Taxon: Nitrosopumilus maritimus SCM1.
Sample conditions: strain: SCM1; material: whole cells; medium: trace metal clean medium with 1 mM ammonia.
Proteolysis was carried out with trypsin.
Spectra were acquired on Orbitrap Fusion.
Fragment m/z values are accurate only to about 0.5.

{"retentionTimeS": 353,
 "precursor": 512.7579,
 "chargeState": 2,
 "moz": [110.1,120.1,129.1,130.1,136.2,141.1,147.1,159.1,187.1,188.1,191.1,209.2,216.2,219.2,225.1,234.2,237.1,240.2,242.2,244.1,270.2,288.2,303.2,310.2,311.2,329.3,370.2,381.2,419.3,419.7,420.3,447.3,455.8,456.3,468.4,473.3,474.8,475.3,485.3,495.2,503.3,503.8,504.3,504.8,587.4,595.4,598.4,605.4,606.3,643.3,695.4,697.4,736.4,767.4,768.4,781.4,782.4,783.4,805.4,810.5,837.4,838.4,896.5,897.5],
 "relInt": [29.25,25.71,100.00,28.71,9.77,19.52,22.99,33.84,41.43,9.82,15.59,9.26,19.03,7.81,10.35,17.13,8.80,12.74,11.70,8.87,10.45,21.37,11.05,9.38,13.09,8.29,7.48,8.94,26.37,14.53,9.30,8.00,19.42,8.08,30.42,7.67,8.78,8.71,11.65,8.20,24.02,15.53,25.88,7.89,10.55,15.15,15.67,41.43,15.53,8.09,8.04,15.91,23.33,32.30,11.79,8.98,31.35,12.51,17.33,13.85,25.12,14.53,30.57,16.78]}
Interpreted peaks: no assignments
Sequence: unassigned